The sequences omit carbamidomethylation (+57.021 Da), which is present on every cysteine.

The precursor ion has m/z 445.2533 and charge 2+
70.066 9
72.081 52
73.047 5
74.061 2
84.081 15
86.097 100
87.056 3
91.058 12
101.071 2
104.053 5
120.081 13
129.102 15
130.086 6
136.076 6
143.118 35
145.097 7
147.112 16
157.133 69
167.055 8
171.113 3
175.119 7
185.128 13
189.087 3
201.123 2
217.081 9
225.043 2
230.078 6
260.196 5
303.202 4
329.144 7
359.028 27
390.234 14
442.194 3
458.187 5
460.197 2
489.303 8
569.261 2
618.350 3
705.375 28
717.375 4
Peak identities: 147.112 -> y1 | 303.202 -> y3 | 390.234 -> y4 | 489.303 -> y5 | 618.350 -> y6 | 705.375 -> y7 | 185.128 -> b2 | 129.102 -> y1-H2O | 130.086 -> y1-NH3 | 157.133 -> a2 | 189.087 -> internal-SE-CO | 201.123 -> internal-LS | 217.081 -> internal-SE | 72.081 -> immonium V | 84.081 -> immonium K-NH3 | 86.097 -> immonium L/I
Best candidate: ALSEVSGVK 99%
Modifications: none
Molecular formula: C38H68N10O14
Error: +0.4 ppm
Neutral mass: 888.492 Da
Stretches of unproven order: A1-L2, G7-V8

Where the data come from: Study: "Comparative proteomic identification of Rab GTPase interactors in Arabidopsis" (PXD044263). Source species: Arabidopsis thaliana. The sample: strain: Col-0; material: roots; treatment: naphthyl acetic acid; dose: 5 µM; time: 3 days after treatment (17 days growth); medium: 0.3x Murashige and Skoog, 1% sucrose, liquid; extract: anti-GFP co-immunoprecipitation of crosslinked microsomes. The enzyme used for digestion was trypsin. Data were collected on Q Exactive.